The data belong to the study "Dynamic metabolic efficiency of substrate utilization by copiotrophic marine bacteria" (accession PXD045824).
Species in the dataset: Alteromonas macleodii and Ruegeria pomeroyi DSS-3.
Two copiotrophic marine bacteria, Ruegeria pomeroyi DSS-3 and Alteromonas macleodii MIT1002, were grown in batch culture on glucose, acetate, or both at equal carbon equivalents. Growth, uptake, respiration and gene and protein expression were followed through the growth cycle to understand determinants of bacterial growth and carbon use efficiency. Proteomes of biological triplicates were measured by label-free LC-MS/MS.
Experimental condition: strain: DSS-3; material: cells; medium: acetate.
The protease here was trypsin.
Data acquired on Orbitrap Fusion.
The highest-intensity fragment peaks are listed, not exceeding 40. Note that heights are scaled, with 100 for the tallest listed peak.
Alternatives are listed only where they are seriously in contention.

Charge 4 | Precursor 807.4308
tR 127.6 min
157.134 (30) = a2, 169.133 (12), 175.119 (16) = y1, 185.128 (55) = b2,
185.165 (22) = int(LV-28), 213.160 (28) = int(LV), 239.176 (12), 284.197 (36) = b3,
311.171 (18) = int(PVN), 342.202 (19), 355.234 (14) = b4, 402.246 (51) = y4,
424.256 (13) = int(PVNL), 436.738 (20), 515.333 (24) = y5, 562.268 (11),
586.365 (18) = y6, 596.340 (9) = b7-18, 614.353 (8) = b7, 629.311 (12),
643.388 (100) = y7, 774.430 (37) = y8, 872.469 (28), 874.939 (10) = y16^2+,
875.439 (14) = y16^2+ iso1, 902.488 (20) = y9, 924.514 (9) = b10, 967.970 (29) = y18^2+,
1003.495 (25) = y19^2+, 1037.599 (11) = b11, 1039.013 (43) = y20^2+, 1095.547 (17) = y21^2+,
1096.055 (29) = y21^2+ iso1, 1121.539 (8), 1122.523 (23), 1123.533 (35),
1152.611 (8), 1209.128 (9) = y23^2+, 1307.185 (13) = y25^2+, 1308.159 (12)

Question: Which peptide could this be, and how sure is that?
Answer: ALVATGTPVNLLAAGEMRDLTTEQMGALGVAR
Confidence: 99%

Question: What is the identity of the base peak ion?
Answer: The peak at m/z 643.388 is y7: the last 7 residues (GALGVAR), charge 1+.